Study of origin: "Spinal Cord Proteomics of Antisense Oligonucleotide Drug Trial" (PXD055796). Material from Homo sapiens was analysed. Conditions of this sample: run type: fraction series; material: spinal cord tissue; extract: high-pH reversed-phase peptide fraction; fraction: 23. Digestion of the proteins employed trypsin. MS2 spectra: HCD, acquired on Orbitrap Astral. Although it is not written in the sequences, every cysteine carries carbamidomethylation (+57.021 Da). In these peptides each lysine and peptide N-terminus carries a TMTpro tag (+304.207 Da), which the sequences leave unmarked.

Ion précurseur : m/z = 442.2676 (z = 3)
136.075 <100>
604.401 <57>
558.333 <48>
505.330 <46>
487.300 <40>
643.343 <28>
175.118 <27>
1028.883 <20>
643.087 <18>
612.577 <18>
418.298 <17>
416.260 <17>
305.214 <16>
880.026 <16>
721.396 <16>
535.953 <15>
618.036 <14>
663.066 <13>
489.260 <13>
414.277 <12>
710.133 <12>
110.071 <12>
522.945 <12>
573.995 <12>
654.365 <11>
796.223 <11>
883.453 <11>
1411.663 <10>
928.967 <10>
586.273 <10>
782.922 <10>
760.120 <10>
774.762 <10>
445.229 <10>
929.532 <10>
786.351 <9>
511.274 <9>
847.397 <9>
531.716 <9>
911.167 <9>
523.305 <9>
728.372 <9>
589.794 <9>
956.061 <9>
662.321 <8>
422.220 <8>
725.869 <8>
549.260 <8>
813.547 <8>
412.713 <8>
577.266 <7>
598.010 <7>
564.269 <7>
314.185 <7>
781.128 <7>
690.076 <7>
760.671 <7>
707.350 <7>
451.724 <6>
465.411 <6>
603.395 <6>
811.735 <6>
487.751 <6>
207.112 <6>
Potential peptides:
* LSVYAALQR	99%
Molecular formula: C54[13C]7H102N14[15N]2O16 | Calculated mass: 1323.7835 Da | Error: -1.9 ppm | Explained intensity: 41% | Protein match: Plectin (PLEC, Q15149) | Position in protein: 2847-2855 | Organism: Homo sapiens
Peak assignments:
- imm. Y, 136.075
- y1+, 175.118
- tag ion, 305.214
- y3+, 416.260
- b1+, 418.298
- y4+, 487.300
- b2+, 505.330
- y5+, 558.333
- b3+, 604.401
- y6+, 721.396